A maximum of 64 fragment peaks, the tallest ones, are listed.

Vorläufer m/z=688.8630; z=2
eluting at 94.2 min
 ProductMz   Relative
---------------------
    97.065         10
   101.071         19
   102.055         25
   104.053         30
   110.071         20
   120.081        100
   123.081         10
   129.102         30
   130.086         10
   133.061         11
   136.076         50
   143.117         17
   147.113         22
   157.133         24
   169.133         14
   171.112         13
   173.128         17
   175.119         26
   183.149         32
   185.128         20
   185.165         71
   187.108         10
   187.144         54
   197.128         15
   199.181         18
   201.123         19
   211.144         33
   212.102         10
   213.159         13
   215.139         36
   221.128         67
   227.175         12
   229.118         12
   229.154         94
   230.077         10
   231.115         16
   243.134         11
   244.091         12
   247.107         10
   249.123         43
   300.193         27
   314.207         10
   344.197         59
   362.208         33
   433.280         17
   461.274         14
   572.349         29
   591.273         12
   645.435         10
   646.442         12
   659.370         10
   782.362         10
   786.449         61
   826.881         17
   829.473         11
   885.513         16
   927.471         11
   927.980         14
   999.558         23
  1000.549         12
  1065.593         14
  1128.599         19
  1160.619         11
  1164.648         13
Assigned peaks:
175.119 y1 +R
572.349 y5
344.197 y6++ +D
786.449 y7 +V
885.513 y8 +V
999.558 y9 +N
1128.599 y10 +E
249.123 b2 +TF
591.273 b5 +ENV
231.115 b2-H2O
221.128 a2
102.055 Imm-E
120.081 Imm-F
Call: TFENVVDALVNR
ID confidence: 99%
PTMs: none | Calculated monoisotopic mass: 1375.7096 Da | Matched intensity: 32% | Backbone bonds with an ion: 7 of 11 | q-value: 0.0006 | Protein's organism: Giardia intestinalis | Precursor neutral mass: 1375.711 Da

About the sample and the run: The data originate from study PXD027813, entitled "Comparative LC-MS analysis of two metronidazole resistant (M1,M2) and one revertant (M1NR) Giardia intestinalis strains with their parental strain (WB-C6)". Organism: Giardia lamblia ATCC 50803. Sample details: material: trophozoite cells; medium: TYI-S-33; strain: WB-C6; genotype: parental, metronidazole sensitive. Protein cleavage by trypsin. Note that the data were acquired on Q Exactive Plus with HCD fragmentation.